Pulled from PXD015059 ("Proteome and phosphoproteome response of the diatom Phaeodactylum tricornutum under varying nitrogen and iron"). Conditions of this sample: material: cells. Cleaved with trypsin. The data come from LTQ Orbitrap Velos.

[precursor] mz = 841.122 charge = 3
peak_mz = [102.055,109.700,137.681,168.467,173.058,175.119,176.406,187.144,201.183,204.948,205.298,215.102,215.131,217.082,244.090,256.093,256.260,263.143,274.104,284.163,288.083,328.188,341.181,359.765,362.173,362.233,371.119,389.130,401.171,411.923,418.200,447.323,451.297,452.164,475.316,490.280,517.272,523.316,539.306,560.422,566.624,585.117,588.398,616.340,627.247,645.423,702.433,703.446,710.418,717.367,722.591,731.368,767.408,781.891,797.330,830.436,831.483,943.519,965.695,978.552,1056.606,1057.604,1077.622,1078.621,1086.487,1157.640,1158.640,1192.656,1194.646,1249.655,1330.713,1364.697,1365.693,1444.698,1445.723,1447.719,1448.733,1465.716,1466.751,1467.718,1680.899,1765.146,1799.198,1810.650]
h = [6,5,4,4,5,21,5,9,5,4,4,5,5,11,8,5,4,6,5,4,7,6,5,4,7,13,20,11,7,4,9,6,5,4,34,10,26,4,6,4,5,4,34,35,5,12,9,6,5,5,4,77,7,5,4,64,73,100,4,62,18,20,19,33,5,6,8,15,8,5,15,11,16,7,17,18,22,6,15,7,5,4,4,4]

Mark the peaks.
175.12 y1 +R, 418.20 y3 +NE, 517.27 y4 +V, 616.34 y5 +V, 731.37 y6 +D, 830.44 y7 +V, 943.52 y8 +L, 1056.61 y9 +I, 1157.64 y10 +T, 362.23 b1 +[iTRAQ8plex]-G, 475.32 b2 +I, 588.40 b3 +L, 645.42 b4 +G, 831.48 b6 +GE, 978.55 b7 +F, 1077.62 b8 +V, 1192.66 b9 +D, 1249.66 b10 +G, 1364.70 b11 +D, 401.17 y3-NH3, 1447.72 b12-H2O, 447.32 a2, 215.10 int(VD), 217.08 int(DT), 244.09 int(NE), 256.09 int(GDT-H2O), 274.10 int(GDT), 288.08 int(DGD), 328.19 int(LVD), 362.17 int(FVD), 389.13 int(DGDT), 102.06 Imm-E, 1057.60 y9 M+1, 1158.64 y10 M+1, 1365.69 b11 M+1, 1448.73 b12-H2O M+1

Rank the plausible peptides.
[iTRAQ8plex]-GILGGEFVDGDTILVDVVNER
Chance of being right: 99%

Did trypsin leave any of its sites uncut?
None.

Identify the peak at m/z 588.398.
The ion b3 accounts for m/z 588.398: the first 3 residues (GIL), charge 1+.

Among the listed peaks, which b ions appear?
b1, b2, b3, b4, b6, b7, b8, b9, b10 and b11.

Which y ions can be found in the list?
y1, y3, y4, y5, y6, y7, y8, y9 and y10.